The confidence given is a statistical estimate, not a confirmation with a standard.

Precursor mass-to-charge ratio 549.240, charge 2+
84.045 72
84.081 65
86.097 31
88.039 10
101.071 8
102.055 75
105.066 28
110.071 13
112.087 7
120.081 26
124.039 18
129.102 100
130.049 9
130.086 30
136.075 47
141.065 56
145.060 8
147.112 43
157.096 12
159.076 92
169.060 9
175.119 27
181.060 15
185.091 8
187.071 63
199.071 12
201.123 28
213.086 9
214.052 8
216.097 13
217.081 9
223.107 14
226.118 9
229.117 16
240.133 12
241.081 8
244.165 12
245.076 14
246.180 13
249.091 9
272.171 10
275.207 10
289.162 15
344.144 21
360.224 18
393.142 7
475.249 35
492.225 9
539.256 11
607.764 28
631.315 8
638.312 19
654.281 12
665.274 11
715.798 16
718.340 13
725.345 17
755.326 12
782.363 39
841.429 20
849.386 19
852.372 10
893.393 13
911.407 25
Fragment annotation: 147.112 is y1, 246.180 is y2, 360.224 is y3, 475.249 is y4, 638.312 is y5, 725.345 is y6, 782.363 is y7, 911.407 is y8, 187.071 is b2, 129.102 is y1-18, 130.086 is y1-17, 893.393 is y8-18, 169.060 is b2-18, 159.076 is a2, 393.142 is int(YDN), 84.045 is Imm-E-18, 84.081 is Imm-K-17, 88.039 is Imm-D, 102.055 is Imm-E, 136.075 is Imm-Y
Assignment: GEEGSYDNVK, 0.99
Modified residues: none
Cleavages seen: 8 of 9
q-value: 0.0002
Organism: Mytilus edulis

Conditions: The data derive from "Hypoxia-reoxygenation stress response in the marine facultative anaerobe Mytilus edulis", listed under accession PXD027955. Source organism: Mytilus edulis. Experimental condition: material: digestive gland mitochondria; extract: phosphoprotein enrichment; treatment: hypoxia-reoxygenation (10 min anoxia, 15 min reoxygenation). The protease here was trypsin. Acquired on Q Exactive.